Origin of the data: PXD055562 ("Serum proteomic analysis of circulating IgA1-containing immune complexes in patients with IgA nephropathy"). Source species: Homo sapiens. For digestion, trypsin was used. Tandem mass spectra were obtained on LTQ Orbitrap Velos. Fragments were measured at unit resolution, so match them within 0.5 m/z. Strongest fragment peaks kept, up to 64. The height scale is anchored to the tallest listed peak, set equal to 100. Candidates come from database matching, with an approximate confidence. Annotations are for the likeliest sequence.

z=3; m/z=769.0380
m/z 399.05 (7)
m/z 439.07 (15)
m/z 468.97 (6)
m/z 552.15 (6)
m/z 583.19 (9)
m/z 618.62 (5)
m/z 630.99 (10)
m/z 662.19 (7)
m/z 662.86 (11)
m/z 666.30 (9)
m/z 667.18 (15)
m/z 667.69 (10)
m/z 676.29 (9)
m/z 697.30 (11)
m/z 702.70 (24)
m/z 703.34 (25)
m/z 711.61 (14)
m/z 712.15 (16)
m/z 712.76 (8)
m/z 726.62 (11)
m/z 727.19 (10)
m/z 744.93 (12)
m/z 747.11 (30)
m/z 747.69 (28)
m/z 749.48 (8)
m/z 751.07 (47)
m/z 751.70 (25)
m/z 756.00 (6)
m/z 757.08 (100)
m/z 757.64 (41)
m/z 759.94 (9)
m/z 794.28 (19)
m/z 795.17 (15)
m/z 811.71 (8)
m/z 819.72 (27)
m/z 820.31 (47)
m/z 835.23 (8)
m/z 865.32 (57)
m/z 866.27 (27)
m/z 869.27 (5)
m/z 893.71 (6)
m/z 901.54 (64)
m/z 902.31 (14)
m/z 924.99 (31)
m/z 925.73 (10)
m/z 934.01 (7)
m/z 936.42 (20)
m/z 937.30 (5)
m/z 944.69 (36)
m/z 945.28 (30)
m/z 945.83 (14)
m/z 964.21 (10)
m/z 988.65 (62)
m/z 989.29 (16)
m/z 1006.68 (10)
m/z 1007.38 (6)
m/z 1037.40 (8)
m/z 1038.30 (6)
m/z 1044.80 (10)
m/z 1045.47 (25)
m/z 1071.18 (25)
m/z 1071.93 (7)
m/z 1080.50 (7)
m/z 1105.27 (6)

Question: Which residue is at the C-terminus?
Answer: Lysine [K].

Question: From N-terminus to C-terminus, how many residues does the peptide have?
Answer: Length: 20 residues.

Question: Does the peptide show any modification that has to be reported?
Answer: No, nothing to report.

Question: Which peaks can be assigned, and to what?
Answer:
- 439.07: y3 +YEK
- 552.15: y4 +L
- 666.30: y5 +N
- 794.28: y6 +Q
- 865.32: y7 +A
- 936.42: y8 +A
- 1037.40: y9 +T
- 583.19: y10²⁺ +K
- 618.62: y11²⁺ +A
- 662.19: y12²⁺ +S
- 726.62: y13²⁺ +E
- 819.72: y14²⁺ +W
- 901.54: y15²⁺ +Y
- 944.69: y16²⁺ +S
- 988.65: y17²⁺ +S
- 1044.80: y18²⁺ +L
- 667.18: b6
- 934.01: b17²⁺
- 399.05: b4-H2O
- 835.23: b7-H2O
- 964.21: b8-H2O
- 676.29: b12-H2O²⁺
- 924.99: b17-H2O²⁺
- 866.27: y7 iso1
- 937.30: y8 iso1
- 1038.30: y9 iso1

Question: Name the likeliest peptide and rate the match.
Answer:
1) ESLSSYWESAKTAAQNLYEK, very high

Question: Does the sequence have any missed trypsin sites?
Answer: 1; cleavage was missed after K11.